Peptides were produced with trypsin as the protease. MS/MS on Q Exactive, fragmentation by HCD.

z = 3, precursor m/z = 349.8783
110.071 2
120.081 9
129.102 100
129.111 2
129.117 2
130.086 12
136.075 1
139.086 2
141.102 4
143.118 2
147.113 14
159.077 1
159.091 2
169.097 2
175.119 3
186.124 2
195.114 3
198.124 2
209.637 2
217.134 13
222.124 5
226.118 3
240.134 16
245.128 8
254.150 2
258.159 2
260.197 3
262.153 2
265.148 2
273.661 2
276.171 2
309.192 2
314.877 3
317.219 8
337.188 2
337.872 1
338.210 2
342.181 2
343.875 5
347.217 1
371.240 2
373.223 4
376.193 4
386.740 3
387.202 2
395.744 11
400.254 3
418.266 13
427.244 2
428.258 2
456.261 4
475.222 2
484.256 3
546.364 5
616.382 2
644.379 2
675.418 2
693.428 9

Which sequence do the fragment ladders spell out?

The precursor appears at m/z 349.8783 with charge 3+; its neutral mass is 1046.613 Da.

y ladder (C-terminus first), start = water + proton (19.018):
y1 147.113: +128.095 = K
y2 260.197: +113.084 = L/I
y3 317.219: +57.022 = G
y4 418.266: +101.047 = T
y5 546.364: +128.098 = K
y6 693.428: +147.064 = F
Final y -> MH+: 354.19 = a gap, not read here

So far the sequence reads [354.19 Da]FKTGLK, with masses in place of the unread parts. Any L could be I.

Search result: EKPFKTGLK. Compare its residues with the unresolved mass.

Gap 354.19 -> EKP (354.190)
Its calculated mass is 1046.612 Da, and the precursor gives 1046.613.

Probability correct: 99%
What each peak is:
120.081  Imm-F
129.102  y1-18
130.086  y1-17
147.113  y1
169.097  b3-18(2+)
209.637  y4(2+)
240.134  b2-18
260.197  y2
317.219  y3
337.188  b3-18
338.210  y6-18(2+)
343.875  parent-18(3+)
347.217  y6(2+)
373.223  int(KPF)
386.740  y7-18(2+)
395.744  y7(2+)
400.254  y4-18
418.266  y4
484.256  b4-18
546.364  y5
644.379  int(PFKTGL)
675.418  y6-18
693.428  y6